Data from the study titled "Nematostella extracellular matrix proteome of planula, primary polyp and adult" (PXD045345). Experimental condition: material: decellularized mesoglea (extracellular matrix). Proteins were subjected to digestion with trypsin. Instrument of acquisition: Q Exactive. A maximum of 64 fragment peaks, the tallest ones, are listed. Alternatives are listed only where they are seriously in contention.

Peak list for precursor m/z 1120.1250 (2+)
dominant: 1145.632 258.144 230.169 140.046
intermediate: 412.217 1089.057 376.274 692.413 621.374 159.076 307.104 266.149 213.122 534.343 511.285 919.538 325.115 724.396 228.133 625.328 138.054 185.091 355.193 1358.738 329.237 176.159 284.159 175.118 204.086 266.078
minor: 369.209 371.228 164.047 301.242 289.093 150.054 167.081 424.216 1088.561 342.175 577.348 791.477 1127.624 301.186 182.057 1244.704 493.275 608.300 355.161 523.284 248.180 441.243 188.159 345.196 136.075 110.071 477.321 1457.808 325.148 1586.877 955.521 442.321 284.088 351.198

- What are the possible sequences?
  SAVLPSVQVNVPEGAVASGTK[TMT6plex]
Certainty: very high

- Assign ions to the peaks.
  {"376.274": "y1", "477.321": "y2", "534.343": "y3", "621.374": "y4", "692.413": "y5", "791.477": "y6", "919.538": "y8", "1145.632": "y10", "1244.704": "y11", "1358.738": "y12", "1457.808": "y13", "159.076": "b2", "258.144": "b3", "371.228": "b4", "1127.624": "y10-18", "228.133": "internal GAV", "266.149": "internal PSV-18", "284.159": "internal PSV", "342.175": "internal QVN", "355.161": "internal PEGA", "412.217": "internal PSVQ", "441.243": "internal VQVN", "511.285": "internal PSVQV", "625.328": "internal PSVQVN", "230.169": "intact tag"}

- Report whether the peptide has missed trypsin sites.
  Count: 0.